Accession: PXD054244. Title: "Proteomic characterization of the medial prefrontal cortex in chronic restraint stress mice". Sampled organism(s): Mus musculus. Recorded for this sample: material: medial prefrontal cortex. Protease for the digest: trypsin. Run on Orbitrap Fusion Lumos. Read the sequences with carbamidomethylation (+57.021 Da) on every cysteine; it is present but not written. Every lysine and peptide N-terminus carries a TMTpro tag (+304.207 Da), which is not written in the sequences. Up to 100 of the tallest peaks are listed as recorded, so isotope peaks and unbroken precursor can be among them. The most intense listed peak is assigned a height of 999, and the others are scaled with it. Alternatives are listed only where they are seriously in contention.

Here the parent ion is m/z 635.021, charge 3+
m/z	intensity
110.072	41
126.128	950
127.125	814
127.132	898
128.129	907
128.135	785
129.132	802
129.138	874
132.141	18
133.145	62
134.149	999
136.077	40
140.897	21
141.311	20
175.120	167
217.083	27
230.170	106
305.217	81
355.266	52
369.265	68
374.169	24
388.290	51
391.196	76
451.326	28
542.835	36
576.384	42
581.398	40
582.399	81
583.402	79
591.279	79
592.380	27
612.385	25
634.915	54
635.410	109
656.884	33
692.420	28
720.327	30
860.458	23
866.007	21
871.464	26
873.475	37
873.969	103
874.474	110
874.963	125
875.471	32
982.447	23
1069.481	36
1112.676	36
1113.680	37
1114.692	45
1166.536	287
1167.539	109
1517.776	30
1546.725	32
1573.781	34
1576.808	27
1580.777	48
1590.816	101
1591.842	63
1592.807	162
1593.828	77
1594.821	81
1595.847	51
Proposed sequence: KPSYVEAESER [99%]
Modifications: only the fixed ones
Elemental formula: C71[13C]14H137N17[15N]4O27
Bond coverage: 9 of 10
Source protein: Protein cordon-bleu (Cobl, Q5NBX1)
Residues: 1216-1226
Taxon: Mus musculus
Order not fixed by the main ion series: S9-E10
Matched peaks: 126.128 reporter ion | 127.125 reporter ion | 127.132 reporter ion | 128.129 reporter ion | 128.135 reporter ion | 129.132 reporter ion | 129.138 reporter ion | 132.141 reporter ion | 133.145 reporter ion | 134.149 reporter ion | 136.077 immonium Y | 175.120 y1 | 305.217 intact tag | 369.265 b1(2+) | 374.169 y3-NH3 | 391.196 y3 | 542.835 b4(2+) | 591.279 y5 | 592.380 b5(2+) | 656.884 b6(2+) | 692.420 b7(2+) | 720.327 y6 | 982.447 y8 | 1069.481 y9 | 1166.536 y10 | 1167.539 y10 M+1